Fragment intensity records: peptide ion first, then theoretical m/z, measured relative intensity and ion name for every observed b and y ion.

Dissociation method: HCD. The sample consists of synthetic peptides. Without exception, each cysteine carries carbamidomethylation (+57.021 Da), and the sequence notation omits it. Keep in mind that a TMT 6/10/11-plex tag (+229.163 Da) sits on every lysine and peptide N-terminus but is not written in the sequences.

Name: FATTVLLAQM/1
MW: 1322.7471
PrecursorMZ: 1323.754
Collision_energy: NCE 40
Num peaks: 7
377.239 719 b1+
448.276 629 b2+
549.323 729 b3+
650.371 999 b4+
749.440 440 b5+
862.524 160 b6+
975.608 20 b7+

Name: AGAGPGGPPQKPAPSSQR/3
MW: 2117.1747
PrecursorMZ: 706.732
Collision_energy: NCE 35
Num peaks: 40
175.119 280 y1+
301.207 210 b1+
303.178 40 y2+
323.169 30 y6++
358.229 130 b2+
390.210 40 y3+
429.266 220 b3+
477.242 20 y4+
486.287 400 b4+
550.325 80 y8++
574.294 250 y5+
614.354 10 y9++
640.362 160 b6+
645.331 60 y6+
662.880 70 y10++
688.906 709 b11++
697.383 769 b7+
711.407 350 y11++
737.433 40 b12++
739.917 130 y12++
742.384 999 y7+
768.428 40 y13++
772.951 220 b13++
794.436 20 b8+
816.955 210 y14++
845.465 250 y15++
864.994 40 b15++
880.984 70 y16++
908.510 60 b16++
909.495 280 y17++
972.539 170 b17++
1019.547 110 b10+
1099.642 120 y8+
1227.701 50 y9+
1324.753 220 y10+
1376.805 10 b11+
1421.806 80 y11+
1478.828 50 y12+
1535.849 50 y13+
1632.902 30 y14+

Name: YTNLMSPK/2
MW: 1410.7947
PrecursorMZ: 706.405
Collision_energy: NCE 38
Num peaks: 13
376.276 250 y1+
393.234 370 b1+
473.328 999 y2+
494.281 190 b2+
560.361 390 y3+
608.324 410 b3+
691.401 270 y4+
721.408 430 b4+
804.485 100 y5+
852.449 330 b5+
918.528 80 y6+
939.481 270 b6+
1019.576 140 y7+

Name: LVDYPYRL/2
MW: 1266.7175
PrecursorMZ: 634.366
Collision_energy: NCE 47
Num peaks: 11
132.102 10 y1+
288.203 60 y2+
343.254 350 b1+
442.323 180 b2+
451.266 20 y3+
548.319 70 y4+
557.350 999 b3+
711.382 220 y5+
720.413 170 b4+
817.466 10 b5+
925.478 20 y7+

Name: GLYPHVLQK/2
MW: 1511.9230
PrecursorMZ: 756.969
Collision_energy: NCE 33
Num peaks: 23
287.192 120 b1+
376.276 350 y1+
399.229 40 b5++
400.276 529 b2+
427.276 80 y5++
448.763 40 b6++
475.803 190 y6++
504.334 320 y2+
557.335 70 y7++
563.339 999 b3+
569.335 30 b8++
613.877 20 y8++
617.418 529 y3+
660.392 40 b4+
716.487 250 y4+
797.451 250 b5+
853.546 140 y5+
896.519 220 b6+
950.598 909 y6+
1009.603 120 b7+
1113.662 150 y7+
1137.662 100 b8+
1226.746 30 y8+

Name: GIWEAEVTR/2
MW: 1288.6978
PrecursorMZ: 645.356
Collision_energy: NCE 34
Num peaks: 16
175.119 909 y1+
276.167 90 y2+
287.192 380 b1+
375.235 609 y3+
400.276 559 b2+
504.278 60 y4+
575.315 649 y5+
586.355 300 b3+
704.357 160 y6+
715.398 789 b4+
786.435 450 b5+
890.437 410 y7+
915.477 999 b6+
1003.521 120 y8+
1014.546 300 b7+
1115.593 170 b8+

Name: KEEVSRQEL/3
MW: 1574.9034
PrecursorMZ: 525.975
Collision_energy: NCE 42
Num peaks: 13
132.102 220 y1+
294.218 150 b1++
358.739 350 b2++
423.260 999 b3++
472.794 569 b4++
516.310 500 b5++
594.361 440 b6++
632.336 250 y5+
731.405 250 y6+
845.513 80 b3+
860.447 210 y7+
989.490 200 y8+
1031.614 60 b5+